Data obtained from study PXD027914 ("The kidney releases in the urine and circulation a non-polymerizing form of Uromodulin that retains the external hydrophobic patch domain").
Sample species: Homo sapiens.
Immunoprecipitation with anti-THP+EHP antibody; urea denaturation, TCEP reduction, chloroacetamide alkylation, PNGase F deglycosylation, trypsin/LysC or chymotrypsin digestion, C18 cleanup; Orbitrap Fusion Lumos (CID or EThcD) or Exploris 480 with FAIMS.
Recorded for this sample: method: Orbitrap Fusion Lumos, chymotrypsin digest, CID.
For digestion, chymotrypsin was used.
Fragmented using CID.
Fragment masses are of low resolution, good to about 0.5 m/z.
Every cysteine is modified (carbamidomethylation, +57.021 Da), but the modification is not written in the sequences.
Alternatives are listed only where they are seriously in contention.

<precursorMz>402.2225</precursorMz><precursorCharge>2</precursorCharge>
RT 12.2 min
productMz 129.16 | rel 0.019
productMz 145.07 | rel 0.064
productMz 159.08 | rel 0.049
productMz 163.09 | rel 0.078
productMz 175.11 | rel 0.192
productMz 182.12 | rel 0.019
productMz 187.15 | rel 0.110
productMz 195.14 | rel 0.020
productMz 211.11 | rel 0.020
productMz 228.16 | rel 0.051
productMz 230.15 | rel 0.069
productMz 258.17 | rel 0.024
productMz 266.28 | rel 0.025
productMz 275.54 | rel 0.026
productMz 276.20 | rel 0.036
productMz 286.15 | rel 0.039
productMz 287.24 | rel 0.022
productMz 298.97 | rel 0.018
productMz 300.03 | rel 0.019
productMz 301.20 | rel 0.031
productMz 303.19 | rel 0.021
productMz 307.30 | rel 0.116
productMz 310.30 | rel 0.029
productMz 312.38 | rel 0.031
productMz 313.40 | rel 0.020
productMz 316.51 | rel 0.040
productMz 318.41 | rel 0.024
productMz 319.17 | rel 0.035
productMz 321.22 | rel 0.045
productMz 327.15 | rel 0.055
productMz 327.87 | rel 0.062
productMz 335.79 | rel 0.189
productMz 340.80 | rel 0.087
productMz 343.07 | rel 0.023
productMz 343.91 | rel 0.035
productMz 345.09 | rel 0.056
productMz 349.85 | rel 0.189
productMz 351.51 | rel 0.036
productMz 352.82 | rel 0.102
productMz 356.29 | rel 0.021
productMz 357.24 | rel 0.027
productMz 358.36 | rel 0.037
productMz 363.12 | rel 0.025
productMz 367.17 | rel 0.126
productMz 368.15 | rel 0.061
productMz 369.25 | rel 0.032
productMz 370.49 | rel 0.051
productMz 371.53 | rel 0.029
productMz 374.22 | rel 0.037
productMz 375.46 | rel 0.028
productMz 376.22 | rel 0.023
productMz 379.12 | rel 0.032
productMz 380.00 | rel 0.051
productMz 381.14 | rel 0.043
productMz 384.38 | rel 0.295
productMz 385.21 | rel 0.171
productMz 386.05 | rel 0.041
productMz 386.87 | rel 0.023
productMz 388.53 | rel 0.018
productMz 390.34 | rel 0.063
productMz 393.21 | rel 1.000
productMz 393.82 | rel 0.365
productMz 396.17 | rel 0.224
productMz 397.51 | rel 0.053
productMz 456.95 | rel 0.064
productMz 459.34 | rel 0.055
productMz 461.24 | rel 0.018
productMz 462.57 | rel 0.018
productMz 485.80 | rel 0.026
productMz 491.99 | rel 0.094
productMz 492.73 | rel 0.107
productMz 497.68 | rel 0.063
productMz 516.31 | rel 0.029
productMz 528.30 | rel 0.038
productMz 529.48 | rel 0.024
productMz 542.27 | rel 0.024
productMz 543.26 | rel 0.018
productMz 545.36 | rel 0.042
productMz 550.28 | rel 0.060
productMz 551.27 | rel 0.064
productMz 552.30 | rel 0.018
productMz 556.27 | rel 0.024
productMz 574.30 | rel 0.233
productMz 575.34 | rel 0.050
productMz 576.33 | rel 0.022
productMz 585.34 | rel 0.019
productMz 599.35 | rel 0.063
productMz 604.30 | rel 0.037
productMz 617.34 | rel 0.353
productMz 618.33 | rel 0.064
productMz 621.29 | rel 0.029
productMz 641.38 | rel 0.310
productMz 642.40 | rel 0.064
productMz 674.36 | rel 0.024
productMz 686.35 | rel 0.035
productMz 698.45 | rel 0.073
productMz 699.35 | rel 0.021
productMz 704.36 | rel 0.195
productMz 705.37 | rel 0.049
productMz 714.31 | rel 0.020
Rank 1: VSGRQIGS
Chance of being right: 0.75
Alternative assignments: another sequence or form (0.25)
Precursor neutral mass: 802.430 Da
Identified fragments:
mz,ion
145.07,y2-H2O
159.08,a2
163.09,y2
187.15,b2
258.17,y3-H2O
276.20,y3
349.85,b7++
352.82,y7++
393.21,precursor-H2O++
528.30,b5
542.27,y5-H2O
599.35,y6-H2O
617.34,y6
618.33,y6 isotope
641.38,b6
642.40,b6 isotope
686.35,y7-H2O
698.45,b7
699.35,b7 isotope
704.36,y7
705.37,y7 isotope